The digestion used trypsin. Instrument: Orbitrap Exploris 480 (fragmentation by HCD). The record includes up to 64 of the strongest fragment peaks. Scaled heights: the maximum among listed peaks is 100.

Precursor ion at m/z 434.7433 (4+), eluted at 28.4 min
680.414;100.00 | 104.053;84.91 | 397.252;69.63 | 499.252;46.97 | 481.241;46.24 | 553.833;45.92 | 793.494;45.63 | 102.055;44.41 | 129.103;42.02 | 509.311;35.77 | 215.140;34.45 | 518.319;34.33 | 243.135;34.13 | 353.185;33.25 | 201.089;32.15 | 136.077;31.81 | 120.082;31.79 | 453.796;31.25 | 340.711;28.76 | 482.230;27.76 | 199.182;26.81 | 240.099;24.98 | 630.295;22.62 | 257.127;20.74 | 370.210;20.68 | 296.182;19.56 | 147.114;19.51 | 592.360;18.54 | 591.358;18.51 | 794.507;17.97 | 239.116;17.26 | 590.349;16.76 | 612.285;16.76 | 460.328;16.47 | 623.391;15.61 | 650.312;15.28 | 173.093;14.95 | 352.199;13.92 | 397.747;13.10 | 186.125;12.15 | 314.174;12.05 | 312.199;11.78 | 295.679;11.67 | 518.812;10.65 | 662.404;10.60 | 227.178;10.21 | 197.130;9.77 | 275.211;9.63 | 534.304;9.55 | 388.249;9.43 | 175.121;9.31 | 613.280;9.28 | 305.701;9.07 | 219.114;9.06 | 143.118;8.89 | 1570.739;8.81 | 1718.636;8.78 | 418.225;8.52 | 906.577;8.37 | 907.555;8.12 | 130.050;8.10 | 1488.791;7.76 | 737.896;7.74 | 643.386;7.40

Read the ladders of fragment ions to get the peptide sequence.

Charge 4+ and m/z 434.7433 put the neutral mass of the precursor at 1734.944 Da.

We read the y series from the C-terminus, starting from water plus a proton (19.018):
y1 147.114: +128.096 = K
y2 275.211: +128.097 = K
y4 460.328: +185.117 = a gap, perhaps G + K
y5 623.391: +163.063 = Y
y6 680.414: +57.023 = G
y7 793.494: +113.080 = L/I
y8 906.577: +113.083 = L/I
How far from the last y ion to MH+? 829.37 = an open gap

b ladder, read from the N-terminal end, beginning with a proton (1.007):
b2 257.127: +256.120 = tentatively Q + Q
b3 370.210: +113.083 = L/I
b4 499.252: +129.042 = E
b5 630.295: +131.043 = M

b 630.295 plus y 906.577 differs from the neutral mass plus two protons by 200.09 = a gap, perhaps A + E

Result: <256.120>LEM<200.09>LLGY<185.117>KK, incomplete where a mass is shown. L stands for leucine or isoleucine, which have the same mass.

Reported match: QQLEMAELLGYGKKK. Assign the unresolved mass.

The gap of 256.120 is QQ, calculated 256.117.
The gap of 200.09 is AE, calculated 200.080.
The gap of 185.117 is GK, calculated 185.116.
Calculated mass 1734.934 Da; observed 1734.944 Da.

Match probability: 99%
Explained peaks:
102.055 imm. E
104.053 imm. M
129.103 y1-H2O
136.077 imm. Y
147.114 y1
173.093 int. AE-CO
186.125 int. GK
199.182 int. LL-CO
201.089 int. AE
215.140 int. LE-CO
227.178 int. LL
239.116 b2-H2O
240.099 b2-NH3
243.135 int. LE
257.127 b2
275.211 y2
312.199 y5^2
314.174 int. AEL
340.711 y6^2
352.199 b3-H2O
353.185 b3-NH3
370.210 b3
397.252 y7^2
453.796 y8^2
460.328 y4
481.241 b4-H2O
482.230 b4-NH3
499.252 b4
509.311 y9-H2O^2
518.319 y9^2
553.833 y10^2
612.285 b5-H2O
623.391 y5
630.295 b5
680.414 y6
793.494 y7
906.577 y8